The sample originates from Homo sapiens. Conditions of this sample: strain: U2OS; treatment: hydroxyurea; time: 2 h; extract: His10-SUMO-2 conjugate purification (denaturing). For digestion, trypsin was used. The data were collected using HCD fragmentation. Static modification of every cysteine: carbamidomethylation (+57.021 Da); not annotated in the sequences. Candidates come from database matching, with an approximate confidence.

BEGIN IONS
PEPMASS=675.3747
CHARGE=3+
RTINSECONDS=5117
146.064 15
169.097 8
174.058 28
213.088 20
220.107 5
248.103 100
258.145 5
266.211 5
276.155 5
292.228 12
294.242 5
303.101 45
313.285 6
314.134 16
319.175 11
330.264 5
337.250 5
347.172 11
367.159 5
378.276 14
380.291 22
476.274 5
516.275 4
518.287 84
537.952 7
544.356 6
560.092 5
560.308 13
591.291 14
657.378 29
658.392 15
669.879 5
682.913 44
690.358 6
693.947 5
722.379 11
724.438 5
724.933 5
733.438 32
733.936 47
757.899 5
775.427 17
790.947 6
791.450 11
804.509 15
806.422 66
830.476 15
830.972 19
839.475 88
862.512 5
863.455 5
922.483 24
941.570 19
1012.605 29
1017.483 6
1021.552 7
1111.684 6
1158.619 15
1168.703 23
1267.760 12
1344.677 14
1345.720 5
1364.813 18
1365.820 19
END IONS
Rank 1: (+43.01)-GFVPDTPVGVAHFLLQRK
ID confidence: confident, 99%
Other candidates: -
Modified residues: carbamylation on the N-terminus; Calculated mass: 2023.1003 Da; Cleavages seen: 12 of 17; Residues whose order the peaks leave open: G1-F2, F13-L14, L15-K18
Peak labels: 213.088: internal-PD | 220.107: a2 | 248.103: b2 | 314.134: internal-PDT | 319.175: a3 | 347.172: b3 | 544.356: y4 | 682.913: y12(2+) | 724.438: y13-H2O(2+) | 724.933: y13-NH3(2+) | 733.438: y13(2+) | 733.936: y13(2+) M+1 | 790.947: y14(2+) | 804.509: y6 | 830.476: y15-H2O(2+) | 830.972: y15-NH3(2+) | 839.475: y15(2+) | 941.570: y7 | 1012.605: y8 | 1111.684: y9 | 1168.703: y10 | 1267.760: y11 | 1364.813: y12 | 1365.820: y12 M+1